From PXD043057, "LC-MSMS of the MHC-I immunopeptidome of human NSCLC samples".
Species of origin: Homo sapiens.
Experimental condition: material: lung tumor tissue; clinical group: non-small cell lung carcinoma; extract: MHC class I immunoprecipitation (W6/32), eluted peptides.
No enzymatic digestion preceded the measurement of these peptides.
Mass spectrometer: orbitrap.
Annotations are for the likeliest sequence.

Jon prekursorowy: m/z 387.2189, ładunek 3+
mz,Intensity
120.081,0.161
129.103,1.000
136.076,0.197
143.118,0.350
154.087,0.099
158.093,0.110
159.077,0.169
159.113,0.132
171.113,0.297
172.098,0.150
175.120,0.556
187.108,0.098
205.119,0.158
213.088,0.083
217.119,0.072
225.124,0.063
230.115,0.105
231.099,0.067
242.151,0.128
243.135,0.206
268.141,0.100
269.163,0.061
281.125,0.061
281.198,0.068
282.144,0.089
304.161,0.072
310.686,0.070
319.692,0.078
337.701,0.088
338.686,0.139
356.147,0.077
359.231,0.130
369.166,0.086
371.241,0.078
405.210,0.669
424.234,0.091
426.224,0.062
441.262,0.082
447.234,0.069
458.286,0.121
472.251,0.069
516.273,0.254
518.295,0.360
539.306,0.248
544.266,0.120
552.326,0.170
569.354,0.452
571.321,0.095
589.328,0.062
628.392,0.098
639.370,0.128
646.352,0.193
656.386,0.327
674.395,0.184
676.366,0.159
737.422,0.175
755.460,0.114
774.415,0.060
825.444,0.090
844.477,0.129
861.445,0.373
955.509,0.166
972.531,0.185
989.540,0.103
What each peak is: {"a2": 143.12, "y1-NH3": 158.09, "b2": 171.11, "y1": 175.12, "internal-GAI": 242.15, "b3-H2O": 281.20, "y2": 304.16, "y3": 405.21, "y4": 518.30, "b6": 571.32, "y5": 589.33, "y6": 646.35, "y7": 774.42, "y8": 861.45, "y9": 989.54}
First choice: AVKSQGAITER 0.99
Chemical formula: C48H86N16O17 | Precursor error: -0.7 ppm | Cleavages seen: 9 of 10 | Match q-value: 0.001 | Taxon: Homo sapiens | Order taken from the database: A1-V2